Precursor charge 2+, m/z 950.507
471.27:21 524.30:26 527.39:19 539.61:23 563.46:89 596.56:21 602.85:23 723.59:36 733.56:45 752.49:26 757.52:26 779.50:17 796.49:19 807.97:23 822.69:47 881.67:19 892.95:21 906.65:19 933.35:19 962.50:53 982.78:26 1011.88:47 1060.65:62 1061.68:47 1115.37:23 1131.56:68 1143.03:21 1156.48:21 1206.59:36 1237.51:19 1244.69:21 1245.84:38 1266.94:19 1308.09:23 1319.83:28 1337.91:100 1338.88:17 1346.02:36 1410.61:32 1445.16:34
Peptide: LDQVVTIADPDGIPYGVK
Probability correct: 90%
Elemental formula: C86H138N20O28 | Calculated monoisotopic mass: 1898.9989 Da | Share of listed intensity explained: 49% | Bond coverage: 7 of 17 | Observed mass: 1898.999 Da | Residues whose order the peaks leave open: L1-V4, D9-D11, G12-I13, P14-K18
Explained peaks: 1337.91 = b13; 563.46 = y5; 1131.56 = y11; 1060.65 = y10; 822.69 = b8-H2O; 1061.68 = y10 isotope; 733.56 = y7; 1346.02 = y13; 1445.16 = y14; 1319.83 = b13-H2O; 752.49 = b7-NH3; 1244.69 = y12; 527.39 = a5; 1338.88 = b13 isotope

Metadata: The study covers Bathymodiolus thermophilus and Bathymodiolus azoricus. Protease: trypsin. MS2 resolution: low (0.5 m/z tolerance).